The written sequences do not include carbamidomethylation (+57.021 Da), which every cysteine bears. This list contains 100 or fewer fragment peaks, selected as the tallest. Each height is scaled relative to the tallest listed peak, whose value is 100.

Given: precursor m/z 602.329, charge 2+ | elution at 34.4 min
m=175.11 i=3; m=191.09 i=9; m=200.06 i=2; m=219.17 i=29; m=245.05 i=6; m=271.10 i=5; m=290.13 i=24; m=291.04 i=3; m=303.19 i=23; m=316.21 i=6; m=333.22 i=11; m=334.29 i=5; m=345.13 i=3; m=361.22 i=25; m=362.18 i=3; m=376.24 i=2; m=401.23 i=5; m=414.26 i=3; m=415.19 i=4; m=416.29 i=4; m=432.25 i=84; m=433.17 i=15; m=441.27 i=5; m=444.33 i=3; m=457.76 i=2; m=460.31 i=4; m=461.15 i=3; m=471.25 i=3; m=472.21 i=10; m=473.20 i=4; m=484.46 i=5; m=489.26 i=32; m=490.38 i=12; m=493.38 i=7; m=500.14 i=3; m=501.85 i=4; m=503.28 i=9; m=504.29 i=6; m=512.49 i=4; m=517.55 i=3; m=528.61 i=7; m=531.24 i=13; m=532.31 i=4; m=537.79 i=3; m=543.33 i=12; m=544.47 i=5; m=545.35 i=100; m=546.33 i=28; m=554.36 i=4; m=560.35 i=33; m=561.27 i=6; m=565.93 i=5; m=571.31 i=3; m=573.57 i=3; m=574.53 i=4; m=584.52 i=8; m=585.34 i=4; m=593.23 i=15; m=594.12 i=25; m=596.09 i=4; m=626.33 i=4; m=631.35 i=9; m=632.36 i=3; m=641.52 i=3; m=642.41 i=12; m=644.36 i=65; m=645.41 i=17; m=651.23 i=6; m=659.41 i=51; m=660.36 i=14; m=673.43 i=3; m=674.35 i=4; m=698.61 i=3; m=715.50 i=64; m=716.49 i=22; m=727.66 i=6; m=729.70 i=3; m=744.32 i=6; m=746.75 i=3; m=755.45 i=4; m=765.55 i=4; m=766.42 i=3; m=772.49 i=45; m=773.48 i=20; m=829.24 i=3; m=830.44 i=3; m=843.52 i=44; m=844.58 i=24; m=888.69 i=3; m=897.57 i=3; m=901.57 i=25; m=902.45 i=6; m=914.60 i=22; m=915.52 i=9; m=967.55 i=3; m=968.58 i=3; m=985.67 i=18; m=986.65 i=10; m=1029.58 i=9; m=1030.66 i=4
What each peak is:
175.11	y(1)
191.09	a(2)
219.17	b(2)
290.13	b(3)
303.19	y(2)
333.22	a(4)
361.22	b(4)
362.18	b(4) 13C
414.26	y(3)-H2O
432.25	y(3)
433.17	y(3) 13C
471.25	b(5)-H2O
472.21	b(5)-NH3
473.20	b(5)-NH3 13C
489.26	b(5)
490.38	b(5) 13C
543.33	b(6)-NH3
544.47	b(6)-NH3 13C
545.35	y(4)
546.33	y(4) 13C
560.35	b(6)
561.27	b(6) 13C
593.23	parent-H2O++
642.41	b(7)-NH3
644.36	y(5)
645.41	y(5) 13C
659.41	b(7)
660.36	b(7) 13C
715.50	y(6)
716.49	y(6) 13C
755.45	b(8)-NH3
772.49	b(8)
773.48	b(8) 13C
843.52	y(7)
844.58	y(7) 13C
897.57	y(8)-NH3
901.57	b(9)
902.45	b(9) 13C
914.60	y(8)
915.52	y(8) 13C
967.55	y(9)-H2O
985.67	y(9)
986.65	y(9) 13C
1029.58	b(10)
1030.66	b(10) 13C
Putative peptide: FAAAQAVIEQR
Chance of being right: 0.99
Chemical formula: C53H86N16O16 | Intensity explained: 79% | Order taken from the database: F1-A2

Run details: Source species: Cutibacterium granulosum DSM 20700. Enzymatic digestion was performed using trypsin. Acquisition: CID on Orbitrap Fusion Lumos. MS2 resolution: low (0.5 m/z tolerance).